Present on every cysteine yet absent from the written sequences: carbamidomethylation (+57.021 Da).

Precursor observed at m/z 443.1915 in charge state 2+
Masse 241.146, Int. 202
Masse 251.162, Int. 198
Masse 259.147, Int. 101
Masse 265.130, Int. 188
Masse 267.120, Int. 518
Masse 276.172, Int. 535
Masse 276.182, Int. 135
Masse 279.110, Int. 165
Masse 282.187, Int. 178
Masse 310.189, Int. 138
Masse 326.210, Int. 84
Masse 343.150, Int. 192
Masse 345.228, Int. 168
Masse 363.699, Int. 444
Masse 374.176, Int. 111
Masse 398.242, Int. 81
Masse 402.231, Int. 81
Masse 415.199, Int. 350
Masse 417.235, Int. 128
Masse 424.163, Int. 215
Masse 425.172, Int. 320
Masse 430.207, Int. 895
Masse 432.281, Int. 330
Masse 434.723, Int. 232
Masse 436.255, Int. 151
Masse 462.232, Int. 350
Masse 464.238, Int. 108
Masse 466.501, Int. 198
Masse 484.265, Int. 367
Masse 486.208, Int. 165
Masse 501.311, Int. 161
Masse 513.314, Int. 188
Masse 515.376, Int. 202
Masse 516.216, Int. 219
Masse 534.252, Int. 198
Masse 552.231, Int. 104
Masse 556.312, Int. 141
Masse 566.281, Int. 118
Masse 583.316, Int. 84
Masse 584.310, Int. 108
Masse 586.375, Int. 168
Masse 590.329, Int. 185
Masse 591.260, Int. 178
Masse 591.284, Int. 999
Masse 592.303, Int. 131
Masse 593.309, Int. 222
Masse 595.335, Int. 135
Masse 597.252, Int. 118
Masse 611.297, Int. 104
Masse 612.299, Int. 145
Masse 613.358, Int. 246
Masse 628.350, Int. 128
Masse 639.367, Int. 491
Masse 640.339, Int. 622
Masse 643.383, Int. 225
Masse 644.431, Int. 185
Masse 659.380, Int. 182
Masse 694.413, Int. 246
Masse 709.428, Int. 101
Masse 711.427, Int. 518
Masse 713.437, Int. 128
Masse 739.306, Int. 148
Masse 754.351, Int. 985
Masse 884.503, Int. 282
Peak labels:
mz,ion
276.172,y2
462.232,y4
591.284,y5
754.351,y6
267.120,a2
Call: MYEADTR
Reliability: 95%
Modified residues: none
Molecular formula: C36H56N10O14S
Monoisotopic mass: 884.3698 Da
Intensity explained: 22%
Backbone bonds with an ion: 4 of 6
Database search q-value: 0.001
Order not fixed by the main ion series: A4-D5, T6-R7

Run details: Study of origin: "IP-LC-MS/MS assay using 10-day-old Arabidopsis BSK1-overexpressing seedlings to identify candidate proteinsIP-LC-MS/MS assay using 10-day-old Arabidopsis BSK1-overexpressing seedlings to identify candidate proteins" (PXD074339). The material is from Arabidopsis thaliana. Sample conditions: material: seedlings; time: 10 days; extract: anti-GFP immunoprecipitation. Proteins were proteolysed with trypsin. Run on timsTOF Pro, fragmented with CID.